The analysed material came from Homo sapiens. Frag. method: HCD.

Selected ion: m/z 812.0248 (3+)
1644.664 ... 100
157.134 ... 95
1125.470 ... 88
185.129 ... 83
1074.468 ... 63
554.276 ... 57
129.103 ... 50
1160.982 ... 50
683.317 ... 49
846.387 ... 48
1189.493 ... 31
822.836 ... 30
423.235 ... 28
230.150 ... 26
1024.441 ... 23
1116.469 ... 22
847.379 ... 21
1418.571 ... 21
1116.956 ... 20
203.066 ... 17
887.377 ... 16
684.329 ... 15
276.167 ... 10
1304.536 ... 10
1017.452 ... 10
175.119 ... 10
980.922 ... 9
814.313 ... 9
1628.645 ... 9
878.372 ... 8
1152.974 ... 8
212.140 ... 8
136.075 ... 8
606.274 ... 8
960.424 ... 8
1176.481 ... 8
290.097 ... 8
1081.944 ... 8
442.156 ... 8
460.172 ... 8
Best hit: IASDSSTKPENDDGGNYEMFTR
Match probability: 0.99
Elemental formula: C100H152N28O41S; Theoretical neutral mass: 2433.0390 Da; Error: +5.6 ppm; Bonds covered: 18 of 21; From protein: N(6)-adenine-specific methyltransferase METTL4 (METTL4, Q8N3J2); Residues: 63-84; Neutral mass: 2433.053 Da; Order not fixed by the main ion series: S6-K8, P9-E10
Peak labels:
1644.664 ... 100 y14
157.134 ... 95 a2
1125.470 ... 88 y20 2+
185.129 ... 83 b2
1074.468 ... 63 y9
554.276 ... 57 y4
129.103 ... 50 none
1160.982 ... 50 y21 2+
683.317 ... 49 y5
846.387 ... 48 y6
1189.493 ... 31 y10
822.836 ... 30 y14 2+
423.235 ... 28 y3
230.150 ... 26 int. TK
1024.441 ... 23 y18 2+
1116.469 ... 22 y20-H2O 2+
847.379 ... 21 none
1418.571 ... 21 y12
1116.956 ... 20 y20-NH3 2+
203.066 ... 17 int. SD
887.377 ... 16 none
684.329 ... 15 none
276.167 ... 10 y2
1304.536 ... 10 y11
1017.452 ... 10 y8
175.119 ... 10 y1
980.922 ... 9 y17 2+
814.313 ... 9 y14-NH3 2+
1628.645 ... 9 none
878.372 ... 8 y15-NH3 2+
1152.974 ... 8 none
212.140 ... 8 int. TK-H2O
136.075 ... 8 Imm-Y
606.274 ... 8 none
960.424 ... 8 y7
1176.481 ... 8 none
290.097 ... 8 int. SDS
1081.944 ... 8 y19 2+
442.156 ... 8 none
460.172 ... 8 none